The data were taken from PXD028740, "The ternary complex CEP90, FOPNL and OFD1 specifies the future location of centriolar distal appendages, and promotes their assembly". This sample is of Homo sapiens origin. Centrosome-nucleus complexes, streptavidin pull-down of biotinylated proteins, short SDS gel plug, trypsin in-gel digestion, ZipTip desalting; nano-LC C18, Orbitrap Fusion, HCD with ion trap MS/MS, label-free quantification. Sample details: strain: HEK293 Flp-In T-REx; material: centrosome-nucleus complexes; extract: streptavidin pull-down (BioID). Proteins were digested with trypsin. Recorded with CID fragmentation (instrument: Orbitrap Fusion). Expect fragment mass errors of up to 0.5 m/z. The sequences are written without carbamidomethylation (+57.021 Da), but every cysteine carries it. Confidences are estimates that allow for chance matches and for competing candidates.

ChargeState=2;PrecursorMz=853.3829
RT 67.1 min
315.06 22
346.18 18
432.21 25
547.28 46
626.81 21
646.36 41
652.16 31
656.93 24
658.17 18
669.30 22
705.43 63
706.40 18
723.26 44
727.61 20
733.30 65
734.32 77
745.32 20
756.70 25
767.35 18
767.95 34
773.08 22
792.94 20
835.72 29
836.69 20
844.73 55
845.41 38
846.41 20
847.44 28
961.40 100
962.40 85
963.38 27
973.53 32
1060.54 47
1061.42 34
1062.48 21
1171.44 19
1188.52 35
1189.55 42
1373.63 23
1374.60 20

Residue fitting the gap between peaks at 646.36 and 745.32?
The gap equals 98.96 and corresponds to valine (V), which has a residue mass of 99.07.

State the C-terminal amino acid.
The residue is arginine (R).

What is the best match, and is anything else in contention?
ATCGQQVDIWDEQR (very strong)

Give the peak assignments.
[(315.06, "b3-18"), (432.21, "y3"), (547.28, "y4"), (646.36, "b6"), (733.30, "y5"), (745.32, "b7"), (767.35, "y12(2+)"), (844.73, "precursor-18(2+)"), (846.41, "y6"), (961.40, "y7"), (973.53, "b9"), (1060.54, "y8"), (1061.42, "y8 13C"), (1171.44, "y9-17"), (1188.52, "y9"), (1373.63, "y11"), (1374.60, "y11 13C")]